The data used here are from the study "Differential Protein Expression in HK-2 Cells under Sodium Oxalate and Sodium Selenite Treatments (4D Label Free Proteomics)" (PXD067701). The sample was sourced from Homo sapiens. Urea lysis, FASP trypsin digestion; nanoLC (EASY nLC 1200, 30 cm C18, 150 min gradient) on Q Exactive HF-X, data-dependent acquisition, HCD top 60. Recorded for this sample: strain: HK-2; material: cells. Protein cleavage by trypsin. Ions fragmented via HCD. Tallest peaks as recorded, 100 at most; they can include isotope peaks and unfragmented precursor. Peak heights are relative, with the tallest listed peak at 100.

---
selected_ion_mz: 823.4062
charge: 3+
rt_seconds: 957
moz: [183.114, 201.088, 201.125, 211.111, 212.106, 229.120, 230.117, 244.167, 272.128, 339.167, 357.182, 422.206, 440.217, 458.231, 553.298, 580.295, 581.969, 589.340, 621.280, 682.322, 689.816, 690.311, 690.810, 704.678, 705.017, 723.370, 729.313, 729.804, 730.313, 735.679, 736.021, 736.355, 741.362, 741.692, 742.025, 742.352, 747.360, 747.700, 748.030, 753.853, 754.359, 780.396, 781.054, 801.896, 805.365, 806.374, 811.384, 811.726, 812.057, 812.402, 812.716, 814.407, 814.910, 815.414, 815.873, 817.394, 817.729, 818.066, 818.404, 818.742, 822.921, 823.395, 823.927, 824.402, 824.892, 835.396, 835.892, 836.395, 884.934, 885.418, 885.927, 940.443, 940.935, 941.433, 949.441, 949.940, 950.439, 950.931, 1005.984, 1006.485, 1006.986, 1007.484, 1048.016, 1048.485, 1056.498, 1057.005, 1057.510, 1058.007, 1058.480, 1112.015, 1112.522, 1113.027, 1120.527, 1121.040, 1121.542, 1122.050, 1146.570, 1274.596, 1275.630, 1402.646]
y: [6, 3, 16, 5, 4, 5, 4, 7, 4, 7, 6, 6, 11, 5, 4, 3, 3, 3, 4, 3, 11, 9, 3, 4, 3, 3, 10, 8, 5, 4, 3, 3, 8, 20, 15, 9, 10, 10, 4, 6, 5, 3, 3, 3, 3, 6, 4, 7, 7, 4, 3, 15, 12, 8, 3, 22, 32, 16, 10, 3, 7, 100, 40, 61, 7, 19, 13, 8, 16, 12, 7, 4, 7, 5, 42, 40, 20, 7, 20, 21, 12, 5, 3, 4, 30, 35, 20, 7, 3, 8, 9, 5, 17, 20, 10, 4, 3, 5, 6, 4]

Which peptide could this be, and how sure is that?
EVQTIEVYKHEEC[+57.0215]SRPHNGR
Posterior probability: 99%

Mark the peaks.
201.13 a2
211.11 b2-H2O
212.11 internal QT-H2O
229.12 b2
230.12 internal QT
339.17 b3-H2O
357.18 b3
440.22 b4-H2O
458.23 b4
553.30 b5-H2O
580.30 y5
621.28 y10 2+
689.82 y11 2+
690.31 y11 2+ iso1
690.81 y11 2+ iso2
704.68 y17 3+
705.02 y17 3+ iso1
747.36 y18 3+
747.70 y18 3+ iso1
748.03 y18 3+ iso2
753.85 y12 2+
754.36 y12 2+ iso1
817.39 p-H2O 3+
817.73 p-H2O 3+ iso1
818.07 p-H2O 3+ iso2
818.40 p-H2O 3+ iso3
835.40 y13 2+
835.89 y13 2+ iso1
836.40 y13 2+ iso2
884.93 y14 2+
940.44 y15-H2O 2+
940.94 y15-NH3 2+
941.43 y15-NH3 2+ iso1
949.44 y15 2+
949.94 y15 2+ iso1
950.44 y15 2+ iso2
1005.98 y16 2+
1006.49 y16 2+ iso1
1006.99 y16 2+ iso2
1007.48 y16 2+ iso3
1048.02 y17-NH3 2+
1056.50 y17 2+
1057.01 y17 2+ iso1
1057.51 y17 2+ iso2
1058.01 y17 2+ iso3
1112.02 y18-NH3 2+
1112.52 y18-NH3 2+ iso1
1113.03 y18-NH3 2+ iso2
1120.53 y18 2+